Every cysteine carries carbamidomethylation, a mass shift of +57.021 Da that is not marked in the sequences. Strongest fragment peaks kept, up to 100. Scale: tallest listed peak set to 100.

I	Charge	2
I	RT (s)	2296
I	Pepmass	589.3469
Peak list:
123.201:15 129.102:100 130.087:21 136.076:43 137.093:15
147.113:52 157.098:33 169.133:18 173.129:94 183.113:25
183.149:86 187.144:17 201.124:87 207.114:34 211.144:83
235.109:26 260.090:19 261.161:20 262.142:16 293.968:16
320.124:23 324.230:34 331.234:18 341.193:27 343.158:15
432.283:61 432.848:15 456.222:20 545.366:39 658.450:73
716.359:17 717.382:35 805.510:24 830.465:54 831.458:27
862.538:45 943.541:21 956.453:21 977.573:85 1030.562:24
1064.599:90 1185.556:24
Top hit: LSDGFLLTALK
Confidence: 99%
Elemental formula: C55H92N12O16
Monoisotopic mass: 1176.6754 Da
Error: +3.2 ppm
Explained intensity: 54%
Measured neutral mass: 1176.679 Da
Order not shown by the fragments: A9-L10
Interpreted peaks:
129.102 → y1-H2O
173.129 → a2
1064.599 → y10
201.124 → b2
977.573 → y9
658.450 → y6
432.283 → y4
147.113 → y1
862.538 → y8
545.366 → y5
183.113 → b2-H2O
805.510 → y7
320.124 → int DGF
130.087 → y1-NH3
261.161 → int FL
260.090 → int SDG
331.234 → y3

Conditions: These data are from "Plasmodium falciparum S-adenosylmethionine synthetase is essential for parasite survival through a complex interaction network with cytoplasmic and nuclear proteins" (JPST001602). Sample conditions: organism: Plasmodium falciparum; strain: NF54; extract: streptavidin pull-down of biotinylated proteins; method: nanoLC-MS/MS Orbitrap Exploris 480 DDA positive mode. Enzymatic digestion was performed using trypsin. Dissociation method: HCD.